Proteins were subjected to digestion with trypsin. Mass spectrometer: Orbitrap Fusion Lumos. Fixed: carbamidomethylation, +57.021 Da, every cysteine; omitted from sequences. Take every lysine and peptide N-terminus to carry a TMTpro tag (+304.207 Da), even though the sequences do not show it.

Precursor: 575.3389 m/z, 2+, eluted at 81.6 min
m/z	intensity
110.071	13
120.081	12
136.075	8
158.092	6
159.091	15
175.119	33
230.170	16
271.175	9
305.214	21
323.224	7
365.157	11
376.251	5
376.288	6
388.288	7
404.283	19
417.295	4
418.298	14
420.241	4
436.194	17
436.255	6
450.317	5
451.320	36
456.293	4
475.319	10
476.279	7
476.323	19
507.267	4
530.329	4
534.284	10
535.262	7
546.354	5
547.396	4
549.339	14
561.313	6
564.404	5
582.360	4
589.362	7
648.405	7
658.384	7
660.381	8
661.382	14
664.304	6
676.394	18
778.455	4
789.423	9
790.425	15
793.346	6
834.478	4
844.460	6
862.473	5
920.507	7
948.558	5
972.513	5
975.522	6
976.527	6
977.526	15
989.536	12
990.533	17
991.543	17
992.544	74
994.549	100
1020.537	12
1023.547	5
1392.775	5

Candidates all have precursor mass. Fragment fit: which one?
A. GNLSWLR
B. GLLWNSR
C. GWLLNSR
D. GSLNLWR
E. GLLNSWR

Option: A; peptide: GNLSWLR.

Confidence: 98%
Peak assignments: 175.119 (y1+) | 561.313 (y4+) | 476.279 (b2+) | 589.362 (b3+) | 676.394 (b4+) | 862.473 (b5+) | 158.092 (y1-NH3+) | 271.175 (y2-NH3+) | 658.384 (b4-H2O+) | 844.460 (b5-H2O+) | 834.478 (a5+) | 159.091 (Imm-W) | 305.214 (cleaved tag)